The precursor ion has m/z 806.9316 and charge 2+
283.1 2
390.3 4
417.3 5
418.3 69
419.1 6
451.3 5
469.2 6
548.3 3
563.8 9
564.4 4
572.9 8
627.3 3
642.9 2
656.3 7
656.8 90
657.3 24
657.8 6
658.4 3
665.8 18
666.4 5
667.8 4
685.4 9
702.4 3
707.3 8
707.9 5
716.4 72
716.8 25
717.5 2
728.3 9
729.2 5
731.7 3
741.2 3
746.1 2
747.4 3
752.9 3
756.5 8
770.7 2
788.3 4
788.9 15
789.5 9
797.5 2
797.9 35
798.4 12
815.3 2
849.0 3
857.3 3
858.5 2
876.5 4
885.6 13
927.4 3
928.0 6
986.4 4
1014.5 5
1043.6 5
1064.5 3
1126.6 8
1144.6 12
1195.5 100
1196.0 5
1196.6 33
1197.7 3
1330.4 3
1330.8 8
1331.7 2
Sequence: [TMTpro]-IPGIAETGTWTY (firm, 99%)
Chemical formula: C69[13C]7H114N14[15N]2O22; Monoisotopic mass: 1611.8469 Da; Error: +1.1 ppm; Matched intensity: 45%; Bonds covered: 8 of 11; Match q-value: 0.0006; From protein: VWFA domain-containing protein (LOC715292, F6Q2F7); Location: 601-612; Taxon: Macaca mulatta; Observed mass: 1611.849 Da; Peptide ends: one end was not made by the enzyme; Residues whose order the peaks leave open: P2-I4, T11-Y12
Identified fragments:
283.1 y(2)
469.2 y(3)
627.3 y(5)
728.3 y(6)
857.3 y(7)
1195.5 y(11)
418.3 b(1)
685.4 b(4)
756.5 b(5)
885.6 b(6)
986.4 b(7)
1043.6 b(8)
1144.6 b(9)
1330.8 b(10)
1126.6 b(9)-H2O
390.3 a(1)
657.3 a(4)
797.9 prec-H2O++
419.1 b(1) 13C
729.2 y(6) 13C
1331.7 b(10) 13C

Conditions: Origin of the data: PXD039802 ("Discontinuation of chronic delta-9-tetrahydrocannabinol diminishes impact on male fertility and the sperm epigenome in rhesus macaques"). Taxonomy: Macaca mulatta. Conditions of this sample: run type: fraction series; material: seminal fluid; mixed conditions: pre-THC, moderate THC, heavy THC and post-discontinuation samples plus pooled reference. Peptides were generated by digestion with trypsin. Instrument: Orbitrap Fusion. Fragment m/z values are accurate only to about 0.5.